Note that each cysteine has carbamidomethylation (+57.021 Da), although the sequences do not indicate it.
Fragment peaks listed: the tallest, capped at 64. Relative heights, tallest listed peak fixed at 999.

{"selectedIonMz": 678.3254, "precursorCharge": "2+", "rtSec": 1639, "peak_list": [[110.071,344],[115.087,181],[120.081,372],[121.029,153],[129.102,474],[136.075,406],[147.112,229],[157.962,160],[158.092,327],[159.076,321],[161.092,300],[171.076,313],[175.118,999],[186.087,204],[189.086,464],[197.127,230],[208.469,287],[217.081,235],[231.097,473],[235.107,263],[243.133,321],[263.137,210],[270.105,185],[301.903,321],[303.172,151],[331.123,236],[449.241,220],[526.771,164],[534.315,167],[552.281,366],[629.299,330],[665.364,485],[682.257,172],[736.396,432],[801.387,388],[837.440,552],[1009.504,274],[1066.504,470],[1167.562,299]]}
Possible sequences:
1. TSTGGDTALTFER 0.99
Precursor error: -0.2 ppm | Cleavages seen: 8 of 12 | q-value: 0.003 | Measured neutral mass: 1354.636 Da
Peaks accounted for: {"175.118": "y1", "552.281": "y4", "665.364": "y5", "736.396": "y6", "837.440": "y7", "1009.504": "y9", "1066.504": "y10", "1167.562": "y11", "189.086": "b2", "158.092": "y1-NH3", "171.076": "b2-H2O", "161.092": "a2", "159.076": "int TG", "217.081": "int DT", "331.123": "int TGGD", "120.081": "immonium F"}

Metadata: Enzymatic digestion was performed using trypsin. Data were collected with HCD fragmentation on Q Exactive.